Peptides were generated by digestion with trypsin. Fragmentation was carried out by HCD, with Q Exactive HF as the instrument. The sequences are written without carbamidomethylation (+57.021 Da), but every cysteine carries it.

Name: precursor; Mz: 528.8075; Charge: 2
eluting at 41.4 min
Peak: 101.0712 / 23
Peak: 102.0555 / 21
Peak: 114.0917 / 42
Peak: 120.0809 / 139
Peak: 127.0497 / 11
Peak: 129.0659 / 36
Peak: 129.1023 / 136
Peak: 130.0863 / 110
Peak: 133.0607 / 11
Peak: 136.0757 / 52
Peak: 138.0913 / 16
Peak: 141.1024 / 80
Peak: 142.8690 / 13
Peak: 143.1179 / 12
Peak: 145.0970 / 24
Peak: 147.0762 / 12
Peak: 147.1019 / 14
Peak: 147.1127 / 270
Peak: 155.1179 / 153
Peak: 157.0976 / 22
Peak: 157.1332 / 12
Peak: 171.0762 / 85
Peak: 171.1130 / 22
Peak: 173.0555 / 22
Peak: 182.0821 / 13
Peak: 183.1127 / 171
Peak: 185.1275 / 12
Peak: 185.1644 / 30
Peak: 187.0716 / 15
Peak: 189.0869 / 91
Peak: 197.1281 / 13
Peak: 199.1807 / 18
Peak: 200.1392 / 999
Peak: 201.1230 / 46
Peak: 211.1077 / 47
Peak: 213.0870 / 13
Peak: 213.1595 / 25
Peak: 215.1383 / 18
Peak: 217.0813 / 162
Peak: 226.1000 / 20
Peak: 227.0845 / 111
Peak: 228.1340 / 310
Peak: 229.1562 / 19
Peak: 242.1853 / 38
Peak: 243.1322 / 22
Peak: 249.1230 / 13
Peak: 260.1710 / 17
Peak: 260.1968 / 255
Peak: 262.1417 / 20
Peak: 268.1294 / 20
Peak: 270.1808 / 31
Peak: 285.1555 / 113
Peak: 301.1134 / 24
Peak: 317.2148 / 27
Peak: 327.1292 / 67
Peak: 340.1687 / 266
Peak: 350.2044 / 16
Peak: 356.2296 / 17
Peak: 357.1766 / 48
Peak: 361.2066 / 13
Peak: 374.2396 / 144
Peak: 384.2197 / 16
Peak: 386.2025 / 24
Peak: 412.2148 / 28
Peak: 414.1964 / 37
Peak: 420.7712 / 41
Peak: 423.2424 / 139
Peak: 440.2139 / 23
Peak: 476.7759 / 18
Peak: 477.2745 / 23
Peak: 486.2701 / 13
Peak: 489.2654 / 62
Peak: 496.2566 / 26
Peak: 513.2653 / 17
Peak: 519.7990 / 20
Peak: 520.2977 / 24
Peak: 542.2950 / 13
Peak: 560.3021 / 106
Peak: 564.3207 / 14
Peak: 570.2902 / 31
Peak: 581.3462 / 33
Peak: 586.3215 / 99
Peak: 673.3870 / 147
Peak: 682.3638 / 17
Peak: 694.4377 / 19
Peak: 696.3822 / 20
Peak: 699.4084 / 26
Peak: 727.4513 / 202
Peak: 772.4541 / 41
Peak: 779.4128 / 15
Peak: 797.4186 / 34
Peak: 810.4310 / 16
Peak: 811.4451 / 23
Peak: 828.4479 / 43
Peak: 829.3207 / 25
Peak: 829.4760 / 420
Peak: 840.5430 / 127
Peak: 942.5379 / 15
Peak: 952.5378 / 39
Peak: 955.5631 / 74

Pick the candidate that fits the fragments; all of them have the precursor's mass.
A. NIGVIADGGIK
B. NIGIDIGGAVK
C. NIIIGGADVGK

A. Counting the matched b and y ions gives 13 for A, 9 for B and 4 for C.

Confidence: 0.99
Labelled peaks: 129.10 [y1-18] | 130.09 [y1-17] | 143.12 [IG-28 internal] | 147.11 [y1] | 157.10 [GV internal] | 157.13 [IA-28 internal] | 171.11 [IG internal] | 173.06 [DG internal] | 185.13 [IA internal] | 185.16 [VI-28 internal] | 187.07 [AD internal] | 200.14 [a2] | 211.11 [b2-17] | 213.16 [VI internal] | 228.13 [b2] | 242.19 [y2-18] | 260.20 [y2] | 268.13 [b3-17] | 270.18 [IGV internal] | 285.16 [b3] | 301.11 [ADGG internal] | 317.21 [y3] | 356.23 [y4-18] | 357.18 [IADG internal] | 374.24 [y4] | 384.22 [b4] | 489.27 [y5] | 519.80 [parent-18^2+] | 520.30 [parent-17^2+] | 542.30 [y6-18] | 560.30 [y6] | 673.39 [y7] | 772.45 [y8] | 797.42 [b9] | 829.48 [y9]